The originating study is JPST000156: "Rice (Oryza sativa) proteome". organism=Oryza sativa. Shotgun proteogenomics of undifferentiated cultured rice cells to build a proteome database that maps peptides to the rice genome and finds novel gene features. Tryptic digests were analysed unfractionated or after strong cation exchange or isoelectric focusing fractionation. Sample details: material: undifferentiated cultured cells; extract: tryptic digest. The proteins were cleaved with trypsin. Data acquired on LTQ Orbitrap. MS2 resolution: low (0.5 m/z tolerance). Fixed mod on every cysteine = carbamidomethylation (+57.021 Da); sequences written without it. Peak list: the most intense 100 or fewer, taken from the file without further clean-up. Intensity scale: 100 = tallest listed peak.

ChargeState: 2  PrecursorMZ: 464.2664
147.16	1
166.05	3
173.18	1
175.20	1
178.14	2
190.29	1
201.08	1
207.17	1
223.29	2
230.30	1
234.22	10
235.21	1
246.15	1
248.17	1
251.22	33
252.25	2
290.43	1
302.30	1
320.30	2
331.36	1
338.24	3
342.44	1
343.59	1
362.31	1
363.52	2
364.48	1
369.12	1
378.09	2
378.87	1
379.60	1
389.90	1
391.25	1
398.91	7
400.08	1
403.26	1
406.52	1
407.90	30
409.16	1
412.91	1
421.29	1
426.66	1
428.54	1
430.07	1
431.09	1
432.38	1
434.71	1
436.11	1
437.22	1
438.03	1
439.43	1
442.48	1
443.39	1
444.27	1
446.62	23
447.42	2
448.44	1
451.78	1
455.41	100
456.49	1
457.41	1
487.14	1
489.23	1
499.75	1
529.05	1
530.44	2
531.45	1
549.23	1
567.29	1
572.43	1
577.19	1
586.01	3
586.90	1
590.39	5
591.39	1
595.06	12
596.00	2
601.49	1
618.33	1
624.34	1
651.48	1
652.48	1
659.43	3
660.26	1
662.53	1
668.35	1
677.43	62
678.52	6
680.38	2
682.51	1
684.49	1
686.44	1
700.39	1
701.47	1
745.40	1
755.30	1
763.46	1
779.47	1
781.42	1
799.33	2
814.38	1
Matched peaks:
* 590.39 = y6
* 677.43 = y7
* 407.90 = y8++
* 251.22 = b2
* 338.24 = b3
* 659.43 = y7-H2O
* 398.91 = y8-H2O++
* 234.22 = b2-NH3
* 223.29 = a2
* 455.41 = p-H2O++
* 591.39 = y6 iso1
* 660.26 = y7-H2O iso1
* 678.52 = y7 iso1
Candidates, best first:
  IHSTGAITK, probability 99%
Modified residues: none; Monoisotopic mass: 926.5185 Da; Precursor error: -0.3 ppm; Intensity explained: 72%; Bonds covered: 3 of 8; Order not shown by the fragments: T4-K9